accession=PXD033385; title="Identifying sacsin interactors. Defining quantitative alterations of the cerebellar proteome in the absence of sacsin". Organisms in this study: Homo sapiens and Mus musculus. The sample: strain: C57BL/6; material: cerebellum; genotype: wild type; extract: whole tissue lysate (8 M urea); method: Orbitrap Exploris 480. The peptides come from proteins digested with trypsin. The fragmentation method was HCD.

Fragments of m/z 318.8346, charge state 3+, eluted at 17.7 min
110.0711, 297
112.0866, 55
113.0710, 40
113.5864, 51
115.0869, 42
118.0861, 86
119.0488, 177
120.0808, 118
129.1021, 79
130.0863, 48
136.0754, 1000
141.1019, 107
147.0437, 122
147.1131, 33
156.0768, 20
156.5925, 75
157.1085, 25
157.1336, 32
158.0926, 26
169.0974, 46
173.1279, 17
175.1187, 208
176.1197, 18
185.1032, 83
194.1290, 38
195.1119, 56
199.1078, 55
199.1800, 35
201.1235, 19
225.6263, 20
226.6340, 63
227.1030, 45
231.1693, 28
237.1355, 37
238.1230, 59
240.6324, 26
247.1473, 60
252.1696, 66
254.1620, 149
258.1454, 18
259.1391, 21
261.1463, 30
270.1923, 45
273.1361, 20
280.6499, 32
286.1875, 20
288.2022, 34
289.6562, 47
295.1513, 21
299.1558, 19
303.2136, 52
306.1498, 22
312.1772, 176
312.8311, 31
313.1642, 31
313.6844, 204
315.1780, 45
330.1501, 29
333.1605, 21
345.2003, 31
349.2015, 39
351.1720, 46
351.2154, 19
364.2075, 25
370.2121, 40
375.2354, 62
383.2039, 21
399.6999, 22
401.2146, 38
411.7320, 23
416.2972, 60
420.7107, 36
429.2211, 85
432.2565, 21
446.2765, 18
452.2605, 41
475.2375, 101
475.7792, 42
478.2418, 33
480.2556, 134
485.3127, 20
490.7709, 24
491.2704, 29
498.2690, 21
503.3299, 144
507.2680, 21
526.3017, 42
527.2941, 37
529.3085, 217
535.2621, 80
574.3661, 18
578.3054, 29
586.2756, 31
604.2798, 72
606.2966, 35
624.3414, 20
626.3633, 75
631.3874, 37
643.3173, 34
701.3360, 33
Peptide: PRPEYHR
Match probability: 99%
PTMs: none; Calculated monoisotopic mass: 953.4831 Da; Precursor mass error: -1.2 ppm; Intensity explained: 46%; Bond coverage: 6 of 6; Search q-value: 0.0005; Observed mass: 953.482 Da; Order taken from the database: none
Peaks accounted for:
| m/z | ion |
|---|---|
| 175.1187 | y1+ +R |
| 312.1772 | y2+ +H |
| 156.5925 | y2++ |
| 475.2375 | y3+ +Y |
| 238.1230 | y3++ |
| 604.2798 | y4+ +E |
| 701.3360 | y5+ +P |
| 351.1720 | y5++ |
| 429.2211 | y6++ +R |
| 254.1620 | b2+ +PR |
| 351.2154 | b3+ +P |
| 480.2556 | b4+ +E |
| 240.6324 | b4++ |
| 643.3173 | b5+ +Y |
| 157.1085 | y1-H2O+ |
| 158.0926 | y1-NH3+ |
| 295.1513 | y2-NH3+ |
| 586.2756 | y4-H2O+ |
| 420.7107 | y6-NH3++ |
| 237.1355 | b2-NH3+ |
| 452.2605 | a4+ |
| 312.8311 | parent-H2O+++ |
| 313.1642 | parent-NH3+++ |
| 199.1078 | internal PE-CO |
| 227.1030 | internal PE |
| 383.2039 | internal RPE |
| 110.0711 | imm H |
| 112.0866 | imm R-NH3 |
| 136.0754 | imm Y |
| 176.1197 | y1+ 13C |